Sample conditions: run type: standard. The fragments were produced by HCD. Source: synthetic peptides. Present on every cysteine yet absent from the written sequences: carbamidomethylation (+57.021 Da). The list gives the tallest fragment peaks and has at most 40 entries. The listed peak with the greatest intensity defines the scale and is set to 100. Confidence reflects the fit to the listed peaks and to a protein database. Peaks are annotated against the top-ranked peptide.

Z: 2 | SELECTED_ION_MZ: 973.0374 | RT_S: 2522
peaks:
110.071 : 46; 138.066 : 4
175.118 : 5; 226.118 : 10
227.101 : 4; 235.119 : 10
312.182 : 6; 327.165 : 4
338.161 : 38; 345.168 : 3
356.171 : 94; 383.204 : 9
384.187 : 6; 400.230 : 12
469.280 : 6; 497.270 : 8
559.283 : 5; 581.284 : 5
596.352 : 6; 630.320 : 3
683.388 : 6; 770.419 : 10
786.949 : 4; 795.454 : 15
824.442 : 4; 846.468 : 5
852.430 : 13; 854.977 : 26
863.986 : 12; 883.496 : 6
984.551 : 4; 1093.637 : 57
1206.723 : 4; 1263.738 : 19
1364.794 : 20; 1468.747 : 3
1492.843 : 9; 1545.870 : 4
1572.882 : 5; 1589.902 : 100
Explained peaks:
1589.902: y15
356.171: b3
1093.637: y10
110.071: immonium H
338.161: b3-H2O
854.977: y16-H2O^2
1364.794: y13
1263.738: y12
795.454: y15^2
852.430: b8
863.986: y16^2
400.230: y3
226.118: int PQ
235.119: int HP
770.419: y7
383.204: y3-NH3
1492.843: y14
497.270: int PQTGL
384.187: int PQTG
596.352: y5
883.496: y8
683.388: y6
581.284: b5
1572.882: y15-NH3
175.118: y1
1206.723: y11
327.165: int PQT
786.949: y15-NH3^2
824.442: a8
Proposed sequence: AFHPQTGLPLLSSPVPQR
Certainty: 99%
PTMs: none
Mass error: +1.1 ppm
Bonds covered: 13 of 17
Observed mass: 1944.060 Da
Order not fixed by the main ion series: A1-F2, P9-L10, P14-V15, P16-Q17